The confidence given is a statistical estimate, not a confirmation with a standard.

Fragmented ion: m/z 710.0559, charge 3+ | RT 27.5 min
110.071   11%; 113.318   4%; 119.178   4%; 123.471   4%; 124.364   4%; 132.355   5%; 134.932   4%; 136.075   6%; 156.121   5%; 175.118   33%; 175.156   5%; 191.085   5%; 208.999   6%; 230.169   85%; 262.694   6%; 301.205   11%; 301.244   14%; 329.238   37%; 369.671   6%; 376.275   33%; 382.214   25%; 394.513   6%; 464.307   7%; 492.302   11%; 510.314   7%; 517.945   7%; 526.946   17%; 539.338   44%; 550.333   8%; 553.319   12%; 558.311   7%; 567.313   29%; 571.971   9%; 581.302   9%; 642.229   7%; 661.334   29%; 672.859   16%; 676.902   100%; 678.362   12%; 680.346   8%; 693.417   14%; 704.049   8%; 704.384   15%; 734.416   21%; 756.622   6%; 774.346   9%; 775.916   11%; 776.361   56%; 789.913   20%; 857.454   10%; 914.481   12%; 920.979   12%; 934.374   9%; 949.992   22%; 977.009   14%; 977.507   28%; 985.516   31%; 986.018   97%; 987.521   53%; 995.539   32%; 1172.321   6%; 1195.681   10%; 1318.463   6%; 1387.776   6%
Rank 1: (tmt)-ASGTN(deam)DK(tmt)PGGPHYVLR
Conf.: very high
Mods: a TMT 6/10/11-plex tag on the N-terminus, deamidation on N5 and a TMT 6/10/11-plex tag on K7; Molecular formula: C88[13C]8H152N24[15N]2O28; Theoretical neutral mass: 2127.1478 Da; Precursor error: -0.9 ppm; Explained intensity: 44%; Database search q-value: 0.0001; Measured neutral mass: 2127.146 Da
Annotated peaks:
* 110.07 = imm. H
* 136.08 = imm. Y
* 175.12 = y1
* 230.17 = tag ion
* 301.21 = b1
* 550.33 = y4
* 558.31 = b7-H2O++
* 567.31 = b7++
* 661.33 = b5
* 672.86 = b10++
* 676.90 = y10++
* 704.05 = precursor-H2O+++
* 704.38 = precursor-NH3+++
* 734.42 = y11++
* 776.36 = b6
* 789.91 = b12++
* 914.48 = y15++
* 920.98 = b14++
* 995.54 = y9

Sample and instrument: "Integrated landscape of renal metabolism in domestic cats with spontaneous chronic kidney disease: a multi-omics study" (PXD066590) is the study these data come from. Sample: Felis catus. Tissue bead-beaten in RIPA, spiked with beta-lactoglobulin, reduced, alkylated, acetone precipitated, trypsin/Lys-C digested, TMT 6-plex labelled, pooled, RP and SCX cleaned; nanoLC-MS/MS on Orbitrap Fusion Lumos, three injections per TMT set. Experimental condition: material: kidney cortex. Protease: trypsin. Measured on Orbitrap Fusion Lumos.